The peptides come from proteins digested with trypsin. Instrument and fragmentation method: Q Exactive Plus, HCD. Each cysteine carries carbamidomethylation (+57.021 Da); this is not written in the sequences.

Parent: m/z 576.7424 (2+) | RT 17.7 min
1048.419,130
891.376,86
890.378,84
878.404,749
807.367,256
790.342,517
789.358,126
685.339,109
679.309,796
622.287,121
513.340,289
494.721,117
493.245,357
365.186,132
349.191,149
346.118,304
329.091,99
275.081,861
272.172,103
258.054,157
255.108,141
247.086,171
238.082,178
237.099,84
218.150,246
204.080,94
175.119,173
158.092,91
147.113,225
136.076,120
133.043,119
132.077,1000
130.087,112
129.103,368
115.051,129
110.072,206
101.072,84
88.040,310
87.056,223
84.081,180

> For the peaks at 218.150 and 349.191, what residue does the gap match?
The spacing of 131.041 matches methionine (M), whose residue mass is 131.040.

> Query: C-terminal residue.
Lysine [K].

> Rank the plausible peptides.
NCAQGEGSMAK
Estimated probability: 99%
Alternative assignments: -

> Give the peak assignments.
imm(K-NH3) = 84.081, a1 = 87.056, imm(Q) = 101.072, y1-H2O = 129.103, y1-NH3 = 130.087, imm(C(cam)) = 133.043, y1 = 147.113, y2 = 218.150, a2 = 247.086, b2-NH3 = 258.054, b2 = 275.081, b3-NH3 = 329.091, b3 = 346.118, y3 = 349.191, y5 = 493.245, y6 = 622.287, y7 = 679.309, y8-H2O = 789.358, y8-NH3 = 790.342, y8 = 807.367, y9 = 878.404

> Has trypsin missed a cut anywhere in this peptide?
There are none.

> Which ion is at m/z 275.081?
Peak m/z 275.081 -> b2: the first 2 residues (NC), charge 1+.

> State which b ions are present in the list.
b2 and b3.